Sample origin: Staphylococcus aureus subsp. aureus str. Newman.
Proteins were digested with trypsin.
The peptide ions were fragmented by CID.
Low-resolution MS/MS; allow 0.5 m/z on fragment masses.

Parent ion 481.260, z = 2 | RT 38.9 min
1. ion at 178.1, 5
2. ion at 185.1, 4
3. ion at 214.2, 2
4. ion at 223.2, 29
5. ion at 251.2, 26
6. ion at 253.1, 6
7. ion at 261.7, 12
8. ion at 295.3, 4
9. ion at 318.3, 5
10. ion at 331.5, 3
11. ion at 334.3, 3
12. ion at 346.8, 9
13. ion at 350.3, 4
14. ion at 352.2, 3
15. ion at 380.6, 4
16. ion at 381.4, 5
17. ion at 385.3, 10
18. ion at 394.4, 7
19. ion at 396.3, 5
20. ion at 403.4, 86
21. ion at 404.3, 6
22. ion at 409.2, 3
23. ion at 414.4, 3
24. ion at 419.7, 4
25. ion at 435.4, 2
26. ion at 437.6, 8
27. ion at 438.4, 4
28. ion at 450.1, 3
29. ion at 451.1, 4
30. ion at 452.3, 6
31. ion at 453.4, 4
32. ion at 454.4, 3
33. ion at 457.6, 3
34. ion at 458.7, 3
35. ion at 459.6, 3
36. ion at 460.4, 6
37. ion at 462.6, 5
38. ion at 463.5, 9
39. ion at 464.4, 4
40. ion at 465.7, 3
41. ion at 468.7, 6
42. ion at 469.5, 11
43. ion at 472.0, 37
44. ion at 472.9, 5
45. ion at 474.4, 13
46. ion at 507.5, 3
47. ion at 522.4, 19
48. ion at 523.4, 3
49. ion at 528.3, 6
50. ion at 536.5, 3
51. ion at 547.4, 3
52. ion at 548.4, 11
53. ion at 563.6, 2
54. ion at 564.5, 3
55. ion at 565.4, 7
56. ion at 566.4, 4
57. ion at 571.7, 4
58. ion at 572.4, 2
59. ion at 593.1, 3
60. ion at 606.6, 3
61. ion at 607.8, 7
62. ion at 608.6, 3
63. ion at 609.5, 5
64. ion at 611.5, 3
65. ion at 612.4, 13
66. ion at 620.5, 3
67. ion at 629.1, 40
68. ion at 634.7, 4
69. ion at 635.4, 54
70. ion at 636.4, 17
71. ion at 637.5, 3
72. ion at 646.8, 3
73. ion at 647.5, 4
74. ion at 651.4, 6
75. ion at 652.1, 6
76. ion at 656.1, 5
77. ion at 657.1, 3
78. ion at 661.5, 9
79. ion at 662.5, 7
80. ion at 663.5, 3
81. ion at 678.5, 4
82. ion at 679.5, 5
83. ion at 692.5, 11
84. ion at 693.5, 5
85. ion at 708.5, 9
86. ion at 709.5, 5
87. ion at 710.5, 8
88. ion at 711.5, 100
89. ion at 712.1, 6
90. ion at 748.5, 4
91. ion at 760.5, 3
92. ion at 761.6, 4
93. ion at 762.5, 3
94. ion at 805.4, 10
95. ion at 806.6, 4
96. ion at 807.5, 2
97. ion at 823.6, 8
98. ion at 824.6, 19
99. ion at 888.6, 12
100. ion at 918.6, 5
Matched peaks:
396.3  y(3) +QIK(+8.01)
612.4  y(5) +SE
711.5  y(6) +V
251.2  b(2) +SY
350.3  b(3) +V
548.4  b(5)-H2O
223.2  a(2)
472.0  p-H2O++
Assignment: SYVSEQIK(+8.01)
ID confidence: favoured